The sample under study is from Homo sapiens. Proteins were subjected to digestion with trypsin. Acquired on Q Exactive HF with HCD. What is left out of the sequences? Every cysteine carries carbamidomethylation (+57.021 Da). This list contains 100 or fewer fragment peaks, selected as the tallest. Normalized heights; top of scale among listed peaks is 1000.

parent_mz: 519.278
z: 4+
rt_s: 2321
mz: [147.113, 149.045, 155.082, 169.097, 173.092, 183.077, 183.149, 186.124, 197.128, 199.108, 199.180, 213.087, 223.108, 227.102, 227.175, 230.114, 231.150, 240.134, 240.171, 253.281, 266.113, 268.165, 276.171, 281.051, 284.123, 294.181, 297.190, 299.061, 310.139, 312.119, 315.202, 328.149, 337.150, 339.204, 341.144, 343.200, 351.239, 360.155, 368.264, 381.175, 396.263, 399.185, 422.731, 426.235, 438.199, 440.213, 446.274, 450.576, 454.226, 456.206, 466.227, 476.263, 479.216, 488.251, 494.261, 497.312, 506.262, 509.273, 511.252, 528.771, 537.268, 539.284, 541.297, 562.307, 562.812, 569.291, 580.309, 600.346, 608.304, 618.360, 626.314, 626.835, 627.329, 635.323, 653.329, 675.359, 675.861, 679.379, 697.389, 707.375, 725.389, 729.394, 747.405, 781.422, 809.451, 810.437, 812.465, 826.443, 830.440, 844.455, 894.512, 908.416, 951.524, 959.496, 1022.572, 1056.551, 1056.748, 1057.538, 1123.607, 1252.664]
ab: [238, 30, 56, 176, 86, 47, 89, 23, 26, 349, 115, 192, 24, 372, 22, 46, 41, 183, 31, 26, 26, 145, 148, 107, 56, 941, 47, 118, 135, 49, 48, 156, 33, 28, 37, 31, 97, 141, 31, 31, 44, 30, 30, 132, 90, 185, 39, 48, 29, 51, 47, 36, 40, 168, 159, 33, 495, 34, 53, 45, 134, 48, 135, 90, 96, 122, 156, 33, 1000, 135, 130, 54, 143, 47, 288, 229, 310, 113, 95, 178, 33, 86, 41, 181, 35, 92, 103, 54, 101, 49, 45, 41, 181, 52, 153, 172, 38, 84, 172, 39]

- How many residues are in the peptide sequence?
  It has 19 residues.

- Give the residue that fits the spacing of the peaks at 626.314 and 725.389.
  The gap comes to 99.075. The residue that fits is valine (V), residue mass 99.068.

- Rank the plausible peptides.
  EAEKPAVPETAGIKFPDFK
Assignment confidence: secure
Not ruled out: none found

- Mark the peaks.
  147.113 (y1+), 169.097 (int(PA)), 173.092 (a2+), 183.077 (b2-H2O+), 197.128 (int(VP)), 199.108 (int(PE-CO)), 213.087 (int(PD)), 227.102 (int(PE)), 230.114 (int(TAG)), 268.165 (int(PAV)), 276.171 (y2-H2O+), 294.181 (y2+), 297.190 (int(KPA)), 310.139 (int(PET-H2O)), 312.119 (b3-H2O+), 328.149 (int(PET)), 343.200 (int(TAGI)), 360.155 (int(FPD)), 396.263 (int(KPAV)), 399.185 (int(PETA)), 426.235 (int(AEKP)), 440.213 (b4-H2O+), 446.274 (int(GIKF)), 450.576 (y12+++), 456.206 (int(PETAG)), 476.263 (y8++), 488.251 (y4-H2O+), 494.261 (int(PAVPE)), 506.262 (y4+), 537.268 (b5-H2O+), 562.307 (y10++), 562.812 (y10++ M+1), 569.291 (int(PETAGI)), 608.304 (b6-H2O+), 626.314 (b6+), 626.835 (y11++), 635.323 (y5-H2O+), 653.329 (y5+), 675.359 (y12++), 675.861 (y12++ M+1), 697.389 (a7+), 707.375 (b7-H2O+), 725.389 (b7+), 781.422 (y6+), 894.512 (y7+), 951.524 (y8+), 1022.572 (y9+), 1123.607 (y10+), 1252.664 (y11+)

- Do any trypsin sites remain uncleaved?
  The chain stayed uncut after K14, which makes 1.